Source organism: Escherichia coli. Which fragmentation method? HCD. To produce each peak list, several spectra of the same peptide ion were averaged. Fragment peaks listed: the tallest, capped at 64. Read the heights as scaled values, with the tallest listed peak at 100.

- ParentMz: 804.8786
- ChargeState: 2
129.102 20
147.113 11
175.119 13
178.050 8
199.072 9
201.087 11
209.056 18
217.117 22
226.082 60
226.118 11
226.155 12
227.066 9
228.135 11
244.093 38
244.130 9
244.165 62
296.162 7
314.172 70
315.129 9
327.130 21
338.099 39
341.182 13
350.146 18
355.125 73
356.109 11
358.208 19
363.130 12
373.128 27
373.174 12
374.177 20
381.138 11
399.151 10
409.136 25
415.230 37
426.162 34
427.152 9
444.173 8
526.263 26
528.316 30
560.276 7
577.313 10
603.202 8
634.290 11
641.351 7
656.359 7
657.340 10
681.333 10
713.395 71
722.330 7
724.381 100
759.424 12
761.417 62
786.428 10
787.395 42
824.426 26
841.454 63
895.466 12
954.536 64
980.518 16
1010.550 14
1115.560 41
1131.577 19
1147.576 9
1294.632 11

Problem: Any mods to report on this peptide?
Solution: Yes, it is modified: trioxidation on Y5.

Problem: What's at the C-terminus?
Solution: The residue is lysine (K).

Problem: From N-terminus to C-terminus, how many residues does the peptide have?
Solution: Number of residues: 14.

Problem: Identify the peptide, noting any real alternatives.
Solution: ENEAY[Trioxidation]LQGQLGNPK, 99%

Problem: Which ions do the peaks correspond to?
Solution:
129.102	y1-18
147.113	y1
201.087	EA internal
226.082	b2-18
226.155	y2-18
227.066	b2-17
244.093	b2
244.165	y2
315.129	NEA internal
341.182	y3-17
355.125	b3-18
356.109	b3-17
358.208	y3
415.230	y4
426.162	b4-18
444.173	b4
528.316	y5
713.395	y7
824.426	y8-17
841.454	y8
954.536	y9